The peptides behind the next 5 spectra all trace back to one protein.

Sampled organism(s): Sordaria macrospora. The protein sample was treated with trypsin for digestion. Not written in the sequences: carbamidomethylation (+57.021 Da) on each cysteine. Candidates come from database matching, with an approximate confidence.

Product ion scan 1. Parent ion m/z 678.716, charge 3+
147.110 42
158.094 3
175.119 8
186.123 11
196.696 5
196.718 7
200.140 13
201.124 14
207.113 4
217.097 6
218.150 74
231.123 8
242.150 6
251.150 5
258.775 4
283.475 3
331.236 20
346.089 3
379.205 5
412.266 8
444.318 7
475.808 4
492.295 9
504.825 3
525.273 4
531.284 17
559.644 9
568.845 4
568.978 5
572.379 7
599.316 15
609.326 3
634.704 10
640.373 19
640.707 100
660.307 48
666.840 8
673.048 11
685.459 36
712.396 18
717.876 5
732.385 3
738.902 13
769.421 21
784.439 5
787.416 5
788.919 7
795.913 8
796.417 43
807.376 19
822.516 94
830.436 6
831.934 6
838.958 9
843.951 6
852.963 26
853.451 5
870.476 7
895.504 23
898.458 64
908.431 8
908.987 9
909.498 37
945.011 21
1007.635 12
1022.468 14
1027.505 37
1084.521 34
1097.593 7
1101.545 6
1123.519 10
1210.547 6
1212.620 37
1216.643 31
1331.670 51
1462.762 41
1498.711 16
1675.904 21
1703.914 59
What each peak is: {"822.516": "y7", "218.150": "y2", "898.458": "b8", "1703.914": "b15", "1331.670": "b12-H2O", "147.110": "y1", "1462.762": "b13", "1212.620": "b11", "1027.505": "b9", "685.459": "y6", "1084.521": "b10", "1675.904": "a15", "769.421": "b7", "331.236": "y3", "640.373": "y17³⁺", "712.396": "b6", "599.316": "b5", "201.124": "a2", "200.140": "y2-H2O", "1007.635": "y9", "673.048": "precursor-NH3³⁺", "186.123": "GK internal", "492.295": "HIQI internal", "908.987": "b16²⁺", "666.840": "b12-NH3²⁺", "795.913": "b14²⁺", "572.379": "y5", "444.318": "y4", "242.150": "IQ internal", "843.951": "b15-NH3²⁺", "251.150": "HI internal", "379.205": "HIQ internal", "787.416": "b14-NH3²⁺", "568.845": "y10²⁺", "475.808": "y8²⁺"}
Top hit: DIRDVLGEEGKHIQIIAK
Confidence: near certain
Probable second peptide in the scan: FSTNTFPSWDR (2+, m/z 679.31): y1 175.119, y5 660.307, y6 807.376, y7 908.431, y8 1022.468, y9 1123.519, y10 1210.547

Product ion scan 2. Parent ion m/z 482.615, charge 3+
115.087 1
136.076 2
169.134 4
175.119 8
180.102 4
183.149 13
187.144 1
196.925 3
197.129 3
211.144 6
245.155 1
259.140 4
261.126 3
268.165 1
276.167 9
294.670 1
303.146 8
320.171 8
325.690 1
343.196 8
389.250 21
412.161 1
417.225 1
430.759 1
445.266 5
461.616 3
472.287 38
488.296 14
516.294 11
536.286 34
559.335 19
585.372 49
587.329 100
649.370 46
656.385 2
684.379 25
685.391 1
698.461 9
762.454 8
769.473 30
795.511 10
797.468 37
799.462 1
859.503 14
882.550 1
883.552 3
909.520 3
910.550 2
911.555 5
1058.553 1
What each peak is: {"587.329": "b5", "585.372": "y5-CH4SO", "649.370": "y5", "472.287": "y4-CH4SO", "797.468": "b7", "536.286": "y4", "769.473": "a7", "684.379": "b6", "389.250": "y3", "559.335": "a5", "859.503": "y7", "488.296": "a4", "183.149": "PI-CO internal", "516.294": "b4", "795.511": "y7-CH4SO", "276.167": "y2", "762.454": "y6", "175.119": "y1", "320.171": "b2", "303.146": "b2-NH3", "211.144": "PI internal", "259.140": "y2-NH3", "169.134": "PV-CO internal", "261.126": "IM(ox) internal", "197.129": "PV internal", "656.385": "a6", "136.076": "imm Y", "910.550": "b8", "882.550": "a8", "417.225": "b3", "268.165": "PVA internal", "685.391": "PIIM(ox)IT internal"}
Top hit: YRPVAPIIM(ox)ITR
Confidence: near certain

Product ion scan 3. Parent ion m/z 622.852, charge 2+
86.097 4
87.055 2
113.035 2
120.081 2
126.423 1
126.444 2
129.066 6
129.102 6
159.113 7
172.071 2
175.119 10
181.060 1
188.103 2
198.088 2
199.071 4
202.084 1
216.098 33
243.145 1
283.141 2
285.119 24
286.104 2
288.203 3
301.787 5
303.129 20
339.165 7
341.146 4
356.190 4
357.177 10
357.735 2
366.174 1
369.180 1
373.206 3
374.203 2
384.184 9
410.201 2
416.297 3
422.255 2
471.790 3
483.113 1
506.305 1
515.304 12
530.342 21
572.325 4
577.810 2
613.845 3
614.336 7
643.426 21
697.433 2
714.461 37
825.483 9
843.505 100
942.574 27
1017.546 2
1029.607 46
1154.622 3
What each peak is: {"843.505": "y7", "1029.607": "y9", "714.461": "y6", "216.098": "b2", "942.574": "y8", "285.119": "b3-H2O", "643.426": "y5", "530.342": "y4", "303.129": "b3", "515.304": "y9²⁺", "175.119": "y1", "384.184": "b4-H2O", "825.483": "y7-H2O", "614.336": "precursor-NH3²⁺", "572.325": "y10²⁺", "199.071": "b2-NH3", "86.097": "imm L/I", "416.297": "y3", "288.203": "y2", "471.790": "y8²⁺", "613.845": "precursor-H2O²⁺", "697.433": "y6-NH3", "357.735": "y6²⁺", "286.104": "b3-NH3", "198.088": "b2-H2O", "422.255": "y7²⁺", "87.055": "imm N", "188.103": "a2", "506.305": "y9-H2O²⁺", "243.145": "NK internal"}
Top hit: TNSVEAINKLR
Confidence: near certain

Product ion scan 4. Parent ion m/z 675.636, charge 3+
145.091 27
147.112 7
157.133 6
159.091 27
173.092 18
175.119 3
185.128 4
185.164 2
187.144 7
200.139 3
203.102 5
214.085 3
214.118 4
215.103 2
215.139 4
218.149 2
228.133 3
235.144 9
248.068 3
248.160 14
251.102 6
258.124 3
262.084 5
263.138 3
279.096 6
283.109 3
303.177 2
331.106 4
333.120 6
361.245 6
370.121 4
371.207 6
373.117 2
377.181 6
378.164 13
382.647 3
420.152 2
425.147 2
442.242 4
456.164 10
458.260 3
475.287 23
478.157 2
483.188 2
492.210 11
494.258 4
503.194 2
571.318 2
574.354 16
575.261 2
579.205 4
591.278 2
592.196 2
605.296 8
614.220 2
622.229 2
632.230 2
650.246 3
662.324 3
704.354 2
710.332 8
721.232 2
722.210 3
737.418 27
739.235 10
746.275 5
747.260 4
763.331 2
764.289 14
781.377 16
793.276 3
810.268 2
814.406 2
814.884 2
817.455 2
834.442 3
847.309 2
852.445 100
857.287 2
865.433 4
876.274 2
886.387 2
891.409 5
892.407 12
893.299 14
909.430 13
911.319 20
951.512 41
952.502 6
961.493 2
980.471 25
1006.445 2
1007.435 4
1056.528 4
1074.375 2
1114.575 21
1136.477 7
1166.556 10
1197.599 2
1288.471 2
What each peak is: {"852.445": "y7", "951.512": "y8", "737.418": "y6", "475.287": "y4", "1114.575": "y9", "911.319": "b8", "173.092": "b2", "574.354": "y5", "248.160": "y2", "764.289": "b7", "378.164": "YVD internal", "492.210": "DYVN internal", "235.144": "YV-CO internal", "187.144": "IT-CO internal", "147.112": "y1", "361.245": "y3", "279.096": "DY internal", "333.120": "b3", "377.181": "YVN internal", "251.102": "DY-CO internal", "746.275": "b7-H2O", "262.084": "NM(ox) internal", "215.139": "IT internal", "747.260": "b7-NH3", "214.118": "VN internal", "200.139": "NI-CO internal", "263.138": "YV internal", "458.260": "y4-NH3", "650.246": "b6", "248.068": "CS internal", "228.133": "NI internal", "834.442": "y7-H2O", "632.230": "b6-H2O", "425.147": "NM(ox)Y internal", "1074.375": "b9", "420.152": "b4", "215.103": "VD internal", "478.157": "CSTE internal", "1288.471": "b11", "503.194": "b5-H2O"}
Top hit: TACSTENM(ox)YVDYVNITK
Confidence: near certain

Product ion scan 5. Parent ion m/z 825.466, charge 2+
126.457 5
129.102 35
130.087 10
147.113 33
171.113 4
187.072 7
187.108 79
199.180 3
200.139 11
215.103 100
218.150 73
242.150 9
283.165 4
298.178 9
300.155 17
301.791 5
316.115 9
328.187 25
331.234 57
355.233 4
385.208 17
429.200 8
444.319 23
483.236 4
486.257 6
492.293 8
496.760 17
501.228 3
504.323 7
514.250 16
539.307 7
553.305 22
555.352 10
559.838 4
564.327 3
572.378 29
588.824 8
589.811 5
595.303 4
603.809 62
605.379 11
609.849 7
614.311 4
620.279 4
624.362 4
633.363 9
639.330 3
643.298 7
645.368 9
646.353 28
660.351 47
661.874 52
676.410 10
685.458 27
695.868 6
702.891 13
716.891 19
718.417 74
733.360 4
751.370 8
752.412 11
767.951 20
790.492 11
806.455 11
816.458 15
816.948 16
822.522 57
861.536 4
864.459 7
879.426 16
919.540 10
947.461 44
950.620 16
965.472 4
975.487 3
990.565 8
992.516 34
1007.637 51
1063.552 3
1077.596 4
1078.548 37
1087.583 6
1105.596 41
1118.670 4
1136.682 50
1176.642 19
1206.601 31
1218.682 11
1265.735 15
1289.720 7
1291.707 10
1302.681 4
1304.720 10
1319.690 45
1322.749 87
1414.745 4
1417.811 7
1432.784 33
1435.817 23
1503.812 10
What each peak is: {"215.103": "b2", "1322.749": "y12", "187.108": "a2", "718.417": "y13²⁺", "218.150": "y2", "603.809": "b11²⁺", "822.522": "y7", "331.234": "y3", "661.874": "y12²⁺", "1007.637": "y9", "1136.682": "y10", "660.351": "b12²⁺", "1319.690": "b12", "947.461": "b9-H2O", "1078.548": "b10", "129.102": "y1-H2O", "1432.784": "b13", "147.113": "y1", "1206.601": "b11", "572.378": "y5", "685.458": "y6", "328.187": "b3", "444.319": "y4", "1435.817": "y13", "767.951": "y14²⁺", "716.891": "b13²⁺", "385.208": "b4", "300.155": "LGE internal", "816.948": "precursor-NH3²⁺", "514.250": "b5", "950.620": "y8", "1265.735": "y11", "816.458": "precursor-H2O²⁺", "752.412": "b14²⁺", "200.139": "y2-H2O", "130.087": "y1-NH3", "555.352": "y5-NH3", "1304.720": "y12-H2O", "1503.812": "b14", "1291.707": "a12", "316.115": "GEE internal", "242.150": "IQ internal", "633.363": "y11²⁺", "429.200": "LGEE internal", "492.293": "HIQI internal", "187.072": "GE internal", "643.298": "b6", "1417.811": "y13-H2O", "504.323": "y9²⁺", "486.257": "a5", "559.838": "y10-H2O²⁺", "595.303": "b11-NH3²⁺", "1302.681": "b12-NH3", "171.113": "LG internal", "1118.670": "y10-H2O", "1414.745": "b13-H2O", "355.233": "IQI internal", "483.236": "b9²⁺", "965.472": "b9", "624.362": "y11-H2O²⁺"}
Top hit: DVLGEEGKHIQIIAK
Confidence: near certain

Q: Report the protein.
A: Pyruvate kinase (SMACR_04927, A0A8S8ZME6).

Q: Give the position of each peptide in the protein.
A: TNSVEAINKLR (44-54), TACSTENMYVDYVNITK (132-148), DIRDVLGEEGKHIQIIAK (236-253), DVLGEEGKHIQIIAK (239-253), YRPVAPIIMITR (427-438).

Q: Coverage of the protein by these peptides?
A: 58 of its 527 residues (11%).